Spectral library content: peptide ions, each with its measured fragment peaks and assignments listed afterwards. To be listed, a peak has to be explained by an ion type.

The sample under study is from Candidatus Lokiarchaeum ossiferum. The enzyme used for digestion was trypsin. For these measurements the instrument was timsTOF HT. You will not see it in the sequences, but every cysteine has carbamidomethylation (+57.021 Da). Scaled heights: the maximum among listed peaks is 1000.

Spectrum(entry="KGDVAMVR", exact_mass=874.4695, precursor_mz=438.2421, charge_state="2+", peaks={
    274.185: (23, "y2"),
    284.120: (18, "b3-NH3"),
    301.149: (26, "b3"),
    372.224: (29, "a4"),
    388.202: (29, "y3-NH3"),
    400.213: (36, "b4"),
    405.224: (41, "y3"),
    429.238: (27, "prec-H2O(2+)"),
    429.728: (192, "prec-NH3(2+)"),
    454.232: (10, "b5-NH3"),
    476.264: (259, "y4"),
    575.332: (285, "y5"),
    602.294: (27, "b6"),
    673.335: (20, "y6-NH3"),
    690.360: (218, "y6"),
    730.355: (25, "y7-NH3"),
    747.381: (1000, "y7")
})
Reliability: 99%

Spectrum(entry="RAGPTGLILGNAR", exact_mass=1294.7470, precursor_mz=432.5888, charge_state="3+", peaks={
    229.129: (105, "y2-NH3"),
    343.175: (79, "y3-NH3"),
    356.192: (43, "internal LGNA"),
    360.199: (54, "y3"),
    374.728: (67, "b8-H2O(2+)"),
    417.220: (459, "y4"),
    455.272: (101, "a5"),
    483.269: (33, "b5"),
    513.274: (58, "y5-NH3"),
    530.306: (861, "y5"),
    540.290: (1000, "b6"),
    625.377: (887, "a7"),
    626.365: (128, "y6-NH3"),
    643.389: (502, "y6"),
    653.372: (783, "b7"),
    738.464: (593, "a8"),
    766.460: (558, "b8"),
    914.544: (43, "y9")
})
Reliability: 99%